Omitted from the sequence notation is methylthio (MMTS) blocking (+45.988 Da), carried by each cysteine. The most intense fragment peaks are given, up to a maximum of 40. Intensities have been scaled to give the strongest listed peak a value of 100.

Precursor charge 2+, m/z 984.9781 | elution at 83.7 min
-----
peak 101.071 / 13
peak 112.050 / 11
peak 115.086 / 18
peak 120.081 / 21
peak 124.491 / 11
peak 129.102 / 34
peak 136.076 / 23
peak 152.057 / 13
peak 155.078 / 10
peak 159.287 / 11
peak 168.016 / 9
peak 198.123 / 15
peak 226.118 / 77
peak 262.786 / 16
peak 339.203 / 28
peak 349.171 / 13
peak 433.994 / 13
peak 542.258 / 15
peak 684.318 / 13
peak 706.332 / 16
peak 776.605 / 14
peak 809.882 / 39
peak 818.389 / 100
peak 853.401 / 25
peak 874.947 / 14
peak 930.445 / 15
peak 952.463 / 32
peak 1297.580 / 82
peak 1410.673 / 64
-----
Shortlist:
1. YGLPQLSEEVFDELSDK | firm, 99%
Modified residues: none
Calculated monoisotopic mass: 1967.9364 Da
Precursor error: +2.7 ppm
Explained intensity: 82%
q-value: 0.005
Protein match: Protein disulfide-isomerase (PDI1, A6ZTE9)
Taxon: Saccharomyces cerevisiae
What each peak is:
immonium Q 101.071
immonium F 120.081
y_1-H2O 129.102
immonium Y 136.076
internal PQ-CO 198.123
internal PQ 226.118
internal LPQ 339.203
y_3 349.171
b_5-NH3 542.258
internal PQLSEE 684.318
y_6 706.332
y_14-NH3++ 809.882
y_14++ 818.389
y_7 853.401
y_15++ 874.947
y_8 952.463
y_11 1297.580
y_12 1410.673

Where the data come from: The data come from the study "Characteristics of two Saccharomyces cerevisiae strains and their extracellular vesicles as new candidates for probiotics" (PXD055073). The sample analysed here came from Saccharomyces cerevisiae. The study compares the probiotic properties of two Saccharomyces cerevisiae strains with a commercial probiotic yeast (S. boulardii) and characterises their extracellular vesicles. The vesicles were isolated by multistep filtration and their protein cargo was profiled by LC-MS/MS to find extracellular vesicle marker proteins. The sample: material: extracellular vesicles. The protein sample was treated with trypsin for digestion. For these measurements the instrument was Q Exactive.